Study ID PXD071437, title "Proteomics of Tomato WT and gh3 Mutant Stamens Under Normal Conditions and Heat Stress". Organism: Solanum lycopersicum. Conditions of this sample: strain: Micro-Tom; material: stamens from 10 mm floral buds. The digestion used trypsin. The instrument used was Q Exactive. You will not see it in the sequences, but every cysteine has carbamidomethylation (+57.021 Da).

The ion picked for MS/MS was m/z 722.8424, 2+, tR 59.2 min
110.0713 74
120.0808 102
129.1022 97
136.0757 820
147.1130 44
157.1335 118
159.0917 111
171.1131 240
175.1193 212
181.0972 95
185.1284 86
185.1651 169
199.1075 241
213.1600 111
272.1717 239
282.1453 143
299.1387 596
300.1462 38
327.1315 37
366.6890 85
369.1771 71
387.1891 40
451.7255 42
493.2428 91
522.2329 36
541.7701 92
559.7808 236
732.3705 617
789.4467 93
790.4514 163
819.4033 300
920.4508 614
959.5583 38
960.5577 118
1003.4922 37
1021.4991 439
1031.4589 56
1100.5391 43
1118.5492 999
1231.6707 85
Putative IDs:
  YYPTTSPLSMER (prob. 0.99)
PTMs: none
Elemental formula: C64H97N15O21S
Mass error: -0.1 ppm
Explained intensity: 73%
From protein: Glutathione peroxidase (GPXle-2, O24032)
Labelled peaks:
1118.5492  y10
136.0757  imm. Y
732.3705  y6
920.4508  y8
299.1387  a2
1021.4991  y9
819.4033  y7
199.1075  int. PT
171.1131  int. PT-CO
559.7808  y10^2
175.1193  y1
181.0972  int. PT-H2O
366.6890  y6^2
1100.5391  y10-H2O
451.7255  y8-H2O^2
387.1891  int. PTTS
327.1315  b2
1003.4922  y9-H2O
522.2329  y4